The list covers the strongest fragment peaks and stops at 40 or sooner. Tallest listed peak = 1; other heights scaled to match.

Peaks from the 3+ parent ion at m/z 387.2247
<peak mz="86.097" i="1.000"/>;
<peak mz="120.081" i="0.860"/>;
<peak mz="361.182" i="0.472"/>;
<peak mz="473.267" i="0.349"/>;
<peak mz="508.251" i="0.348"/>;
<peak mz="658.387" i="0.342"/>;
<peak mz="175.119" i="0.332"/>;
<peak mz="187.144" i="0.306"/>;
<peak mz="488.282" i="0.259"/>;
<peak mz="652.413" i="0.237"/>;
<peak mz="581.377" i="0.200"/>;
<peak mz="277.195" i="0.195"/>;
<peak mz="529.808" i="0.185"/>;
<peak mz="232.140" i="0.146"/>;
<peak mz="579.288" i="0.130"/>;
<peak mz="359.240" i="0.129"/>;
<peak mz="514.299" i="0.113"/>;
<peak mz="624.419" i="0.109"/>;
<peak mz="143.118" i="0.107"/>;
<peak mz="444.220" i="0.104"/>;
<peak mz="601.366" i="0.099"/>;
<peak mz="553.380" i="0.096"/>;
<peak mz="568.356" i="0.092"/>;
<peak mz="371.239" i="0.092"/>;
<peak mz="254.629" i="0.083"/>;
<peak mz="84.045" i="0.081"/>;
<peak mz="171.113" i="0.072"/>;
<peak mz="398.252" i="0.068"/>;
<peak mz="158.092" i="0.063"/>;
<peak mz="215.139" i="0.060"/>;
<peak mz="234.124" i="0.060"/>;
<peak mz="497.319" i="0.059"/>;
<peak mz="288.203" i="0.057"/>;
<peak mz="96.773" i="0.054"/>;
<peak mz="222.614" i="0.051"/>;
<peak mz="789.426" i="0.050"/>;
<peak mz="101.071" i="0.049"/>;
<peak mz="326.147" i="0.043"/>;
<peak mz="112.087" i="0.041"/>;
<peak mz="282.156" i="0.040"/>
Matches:
- R(me)TVPLAFADR: high
Monoisotopic mass: 1158.6509 Da; Backbone bonds with an ion: 5 of 9; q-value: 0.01
Ion assignments: 86.097 = immonium L/I, 112.087 = immonium R-NH3, 120.081 = immonium F, 158.092 = y1-NH3+, 175.119 = y1+, 254.629 = y4++, 361.182 = y3+, 371.239 = b3+, 508.251 = y4+, 553.380 = a5+, 579.288 = y5+, 581.377 = b5+, 624.419 = a6+, 652.413 = b6+, 789.426 = y7+

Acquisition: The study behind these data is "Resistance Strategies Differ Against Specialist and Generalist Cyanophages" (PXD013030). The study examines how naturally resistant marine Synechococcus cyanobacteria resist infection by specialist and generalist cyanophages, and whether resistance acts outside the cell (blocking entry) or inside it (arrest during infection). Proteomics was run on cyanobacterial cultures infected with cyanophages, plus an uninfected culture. Experimental condition: organism: Synechococcus; treatment: cyanophage infection. The protein sample was treated with trypsin for digestion. MS instrument: Q Exactive | fragmentation: HCD.